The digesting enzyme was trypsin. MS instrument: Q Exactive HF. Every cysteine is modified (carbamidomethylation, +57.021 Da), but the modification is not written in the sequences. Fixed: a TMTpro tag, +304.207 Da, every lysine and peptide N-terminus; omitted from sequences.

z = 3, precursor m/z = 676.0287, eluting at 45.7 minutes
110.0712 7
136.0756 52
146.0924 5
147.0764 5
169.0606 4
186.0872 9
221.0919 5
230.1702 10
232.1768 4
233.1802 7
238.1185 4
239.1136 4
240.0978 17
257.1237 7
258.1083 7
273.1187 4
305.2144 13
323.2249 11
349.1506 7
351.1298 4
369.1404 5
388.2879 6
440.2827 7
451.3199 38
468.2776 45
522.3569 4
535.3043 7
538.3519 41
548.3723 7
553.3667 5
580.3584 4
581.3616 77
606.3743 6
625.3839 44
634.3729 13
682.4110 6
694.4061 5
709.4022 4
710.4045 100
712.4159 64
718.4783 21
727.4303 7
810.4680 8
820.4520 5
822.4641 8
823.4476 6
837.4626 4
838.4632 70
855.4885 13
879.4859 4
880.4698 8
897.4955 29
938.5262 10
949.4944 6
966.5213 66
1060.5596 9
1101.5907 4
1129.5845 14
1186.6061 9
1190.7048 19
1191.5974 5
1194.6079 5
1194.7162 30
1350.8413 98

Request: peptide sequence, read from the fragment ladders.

The precursor ion (m/z 676.0287, charge 3+) has a neutral mass of 2025.064 Da.

From a start of water plus a proton (19.018), the y ions read from the C-terminal end:
y1 451.3199: +432.3021 = K(+304.21)
y2 538.3519: +87.0320 = S
y3 625.3839: +87.0320 = S
y4 712.4159: +87.0320 = S
y6 897.4955: +185.0796 = a gap consistent with A + N, or G + Q
y7 1060.5596: +163.0641 = Y
Taking the last y ion from MH+ leaves 965.51 = a gap of unknown composition

b series, reading in from the N-terminus, initial value a proton (1.007):
b1 468.2776: +467.2703 = Y with the terminal +304.21
b2 581.3616: +113.0840 = L/I
b3 710.4045: +129.0429 = E
b4 838.4632: +128.0587 = Q
b5 966.5213: +128.0581 = Q
b6 1129.5845: +163.0632 = Y
b7 1186.6061: +57.0216 = G

Across the two ladders, b 1186.6061 to the complement of y 712.4159: 128.06 = Q

Sequence matched: YIEQQYGQSSSK (theoretical mass 2025.066 Da). The ladders do not distinguish L from I.

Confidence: 0.99
Assignments: {"b(3)": 710.4045, "b(2)": 581.3616, "b(4)": 838.4632, "b(5)": 966.5213, "y(4)": 712.4159, "imm. Y": 136.0756, "b(1)": 468.2776, "y(3)": 625.3839, "y(2)": 538.3519, "y(1)": 451.3199, "y(6)": 897.4955, "internal-EQ-H2O": 240.0978, "b(6)": 1129.5845, "tag ion": 305.2144, "a(5)": 938.5262, "b(7)": 1186.6061, "y(7)": 1060.5596, "internal-GQ": 186.0872, "a(4)": 810.4680, "y(6)-NH3": 880.4698, "y(5)-H2O": 822.4641, "a(1)": 440.2827, "internal-QYG": 349.1506, "internal-QQ": 257.1237, "internal-EQ": 258.1083, "b(5)-NH3": 949.4944, "a(3)": 682.4110, "y(5)-NH3": 823.4476, "a(2)": 553.3667, "internal-YG": 221.0919, "y(4)-H2O": 694.4061, "b(4)-H2O": 820.4520, "a(6)": 1101.5907, "internal-GQS": 273.1187, "y(6)-H2O": 879.4859}